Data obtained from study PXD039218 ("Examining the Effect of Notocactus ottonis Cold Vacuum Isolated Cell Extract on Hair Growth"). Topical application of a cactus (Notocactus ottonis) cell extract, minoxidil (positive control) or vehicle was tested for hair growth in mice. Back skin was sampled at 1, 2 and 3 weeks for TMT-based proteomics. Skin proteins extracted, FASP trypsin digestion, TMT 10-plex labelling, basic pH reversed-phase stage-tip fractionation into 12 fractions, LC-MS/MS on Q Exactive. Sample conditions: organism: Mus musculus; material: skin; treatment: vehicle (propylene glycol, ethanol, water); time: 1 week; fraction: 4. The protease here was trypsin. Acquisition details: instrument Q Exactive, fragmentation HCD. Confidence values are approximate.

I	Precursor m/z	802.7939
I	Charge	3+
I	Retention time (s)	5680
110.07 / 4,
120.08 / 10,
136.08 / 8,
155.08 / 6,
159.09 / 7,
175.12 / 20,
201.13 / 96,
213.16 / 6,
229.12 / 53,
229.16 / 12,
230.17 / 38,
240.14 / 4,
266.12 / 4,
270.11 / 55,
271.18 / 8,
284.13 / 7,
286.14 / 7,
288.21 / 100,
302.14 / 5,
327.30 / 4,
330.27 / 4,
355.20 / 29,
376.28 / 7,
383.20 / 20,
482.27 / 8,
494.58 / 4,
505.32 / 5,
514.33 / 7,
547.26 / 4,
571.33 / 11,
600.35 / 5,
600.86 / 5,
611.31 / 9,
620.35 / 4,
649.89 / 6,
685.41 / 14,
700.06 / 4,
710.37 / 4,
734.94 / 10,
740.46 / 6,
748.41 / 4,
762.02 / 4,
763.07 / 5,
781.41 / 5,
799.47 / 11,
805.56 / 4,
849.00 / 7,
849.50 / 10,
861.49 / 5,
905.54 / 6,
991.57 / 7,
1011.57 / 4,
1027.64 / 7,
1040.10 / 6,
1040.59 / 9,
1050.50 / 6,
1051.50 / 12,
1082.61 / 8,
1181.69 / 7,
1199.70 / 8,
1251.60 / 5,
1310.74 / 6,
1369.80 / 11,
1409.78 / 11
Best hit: DIVPGDIVEVAVGDK(tmt)VPADIR (low); DIVPGDIVEVAVGDK(tmt)VPADLR (low)
These differ only by I and L, which have the same mass.
Annotated peaks for the leading candidate:
ion	m/z
y2+	288.21
a2+	201.13
internal-PGD	270.11
b2+	229.12
cleaved tag	230.17
internal-PGDI	383.20
y1+	175.12
y11++	685.41
y5+	571.33
y11+	1369.80
y13++	799.47
y14++ 13C	849.50
y12++	734.94
internal-PGDIVE	611.31
y2-NH3+	271.18
b5+	482.27
y9+	1199.70
internal-PAD	284.13
y14++	849.00
y9-H2O+	1181.69
y7++	514.33
internal-GDI	286.14
y7+	1027.64
y17++	991.57
y15++	905.54
y10++	649.89
internal-IV	213.16
internal-PG	155.08
y18++	1040.10
y7-H2O++	505.32
y9++	600.35
y9++ 13C	600.86
b7+	710.37